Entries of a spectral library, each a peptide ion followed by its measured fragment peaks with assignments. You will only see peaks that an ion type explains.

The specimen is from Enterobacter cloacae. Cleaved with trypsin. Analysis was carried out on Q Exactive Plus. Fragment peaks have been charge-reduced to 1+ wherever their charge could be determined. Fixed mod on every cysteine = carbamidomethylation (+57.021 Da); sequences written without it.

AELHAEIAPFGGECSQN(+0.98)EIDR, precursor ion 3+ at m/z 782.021
175.119 19 y1
187.071 3 GE internal
201.087 3 b2
216.098 3 SQ internal
217.134 13 PF-CO internal
244.093 4 QN(+0.98) internal
245.129 5 PF internal
290.146 14 y2
302.151 6 PFG internal
359.172 4 PFGG internal
403.231 15 y3
423.237 5 a4
451.232 12 b4
466.748 5 b9 2+
488.215 10 PFGGE internal
494.275 4 a5
522.271 15 b5
532.274 31 y4
568.794 3 b11 2+
630.277 3 y5-NH3
647.303 52 y5
651.311 34 b6
736.401 6 a7
758.326 6 y6-NH3
764.395 43 b7
775.358 20 y6
807.441 7 a8
817.423 5 b8-H2O
835.433 100 b8
862.392 44 y7
1022.421 39 y8
1079.549 11 b10
1136.573 7 b11
1151.466 5 y9
1193.592 3 b12
1208.483 8 y10
1248.497 3 y11-NH3
1265.510 33 y11
1412.588 9 y12
1509.634 24 y13
Est. probability: 99%

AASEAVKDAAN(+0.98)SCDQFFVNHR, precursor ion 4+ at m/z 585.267
175.119 47 y1
212.103 9 b3-H2O
288.119 24 ASE internal
312.180 12 y2
426.222 40 y3
465.735 14 y7-NH3 2+
525.292 43 y4
672.358 100 y5
772.393 10 b8
819.424 86 y6
930.464 14 y7-NH3
947.482 19 y7
1062.513 19 y8
1222.554 21 y9
1309.582 29 y10
1424.607 22 y11
1809.794 10 y15
Est. probability: 98%